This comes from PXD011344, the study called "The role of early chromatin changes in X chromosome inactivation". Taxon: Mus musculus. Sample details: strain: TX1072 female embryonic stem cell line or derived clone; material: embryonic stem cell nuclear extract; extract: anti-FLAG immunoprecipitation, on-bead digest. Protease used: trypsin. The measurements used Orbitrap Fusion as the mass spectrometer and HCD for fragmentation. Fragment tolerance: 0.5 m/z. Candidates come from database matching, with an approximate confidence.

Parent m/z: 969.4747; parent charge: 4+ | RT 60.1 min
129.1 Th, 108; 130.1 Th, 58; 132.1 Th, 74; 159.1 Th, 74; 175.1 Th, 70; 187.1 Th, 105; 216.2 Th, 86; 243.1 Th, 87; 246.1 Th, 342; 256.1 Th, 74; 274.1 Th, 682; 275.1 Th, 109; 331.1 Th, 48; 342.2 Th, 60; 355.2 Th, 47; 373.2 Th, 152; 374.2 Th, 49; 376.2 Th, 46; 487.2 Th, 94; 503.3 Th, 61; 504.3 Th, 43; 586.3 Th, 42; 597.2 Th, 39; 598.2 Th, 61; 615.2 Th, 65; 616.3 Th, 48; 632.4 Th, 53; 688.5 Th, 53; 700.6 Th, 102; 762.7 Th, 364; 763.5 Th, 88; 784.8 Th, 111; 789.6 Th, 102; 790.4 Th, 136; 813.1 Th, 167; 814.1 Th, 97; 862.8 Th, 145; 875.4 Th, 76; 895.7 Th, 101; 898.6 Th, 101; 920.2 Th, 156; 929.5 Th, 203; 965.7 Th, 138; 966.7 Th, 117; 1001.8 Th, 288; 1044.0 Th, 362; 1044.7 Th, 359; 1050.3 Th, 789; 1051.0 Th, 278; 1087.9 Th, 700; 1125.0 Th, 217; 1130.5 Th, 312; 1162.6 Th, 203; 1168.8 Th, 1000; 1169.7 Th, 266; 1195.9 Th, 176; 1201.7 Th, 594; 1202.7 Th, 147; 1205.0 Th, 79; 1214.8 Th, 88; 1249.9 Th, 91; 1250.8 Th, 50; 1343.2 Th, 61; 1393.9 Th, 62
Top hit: SWVNQMESQTGEASKLPYDVTPEQALSHEEVKTR [fairly high, 90%]
Intensity explained: 57%
Backbone bonds with an ion: 18 of 33
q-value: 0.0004
Protein: Ras GTPase-activating-like protein IQGAP1 (Iqgap1, Q9JKF1)
Location: 1097-1130
Annotation: 159.1 -> imm. W | 175.1 -> y1+ | 187.1 -> b3++ | 246.1 -> a2+ | 256.1 -> b2-H2O+ | 274.1 -> b2+ | 355.2 -> b3-H2O+ | 373.2 -> b3+ | 374.2 -> b3+ M+1 | 487.2 -> b4+ | 503.3 -> y4+ | 597.2 -> b5-H2O+ | 598.2 -> b5-NH3+ | 615.2 -> b5+ | 632.4 -> y5+ | 700.6 -> y18+++ | 762.7 -> y13++ | 813.1 -> y14++ | 862.8 -> y15++ | 875.4 -> b7+ | 895.7 -> y24+++ | 898.6 -> y7+ | 920.2 -> y16++ | 1001.8 -> y17++ | 1044.0 -> y28+++ | 1050.3 -> y18++ | 1087.9 -> y29+++ | 1130.5 -> y30+++ | 1201.7 -> y32+++ | 1249.9 -> y22++ | 1343.2 -> y24++